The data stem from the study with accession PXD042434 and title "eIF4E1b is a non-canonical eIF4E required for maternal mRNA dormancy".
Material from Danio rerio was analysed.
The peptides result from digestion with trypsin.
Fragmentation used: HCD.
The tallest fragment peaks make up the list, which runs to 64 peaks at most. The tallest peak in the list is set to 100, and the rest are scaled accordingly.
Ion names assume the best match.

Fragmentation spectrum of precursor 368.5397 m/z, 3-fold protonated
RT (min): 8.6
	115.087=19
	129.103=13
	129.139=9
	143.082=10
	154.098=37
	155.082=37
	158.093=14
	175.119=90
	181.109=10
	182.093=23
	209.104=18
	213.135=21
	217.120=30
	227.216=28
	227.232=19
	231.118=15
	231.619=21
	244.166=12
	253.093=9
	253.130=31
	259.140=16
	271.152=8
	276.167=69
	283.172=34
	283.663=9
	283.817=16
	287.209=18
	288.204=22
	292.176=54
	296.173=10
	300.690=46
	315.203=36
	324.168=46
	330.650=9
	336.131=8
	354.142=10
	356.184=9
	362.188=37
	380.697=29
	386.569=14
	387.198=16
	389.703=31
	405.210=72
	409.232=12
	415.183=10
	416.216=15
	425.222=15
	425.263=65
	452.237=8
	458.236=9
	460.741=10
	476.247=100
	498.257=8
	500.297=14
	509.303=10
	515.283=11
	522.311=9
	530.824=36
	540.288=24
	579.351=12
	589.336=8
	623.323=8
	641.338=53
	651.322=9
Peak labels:
b2^2 129.103
y1-NH3 158.093
y1 175.119
y2-NH3 259.140
y2 276.167
y3-H2O 387.198
y3 405.210
y4-H2O 458.236
y4 476.247
b4-NH3 498.257
b4 515.283
y5 589.336
Best match: KKEEIAETR
ID confidence: 0.99
Other possibilities: none
Formula: C46H82N14O17
Mass error: -0.9 ppm
Bond coverage: 6 of 8
Protein match: Serine/threonine-protein kinase 31 isoform X1 (stk31, A0AC58HF18)
Residues: 669-677
Organism: Danio rerio
Neutral mass: 1102.597 Da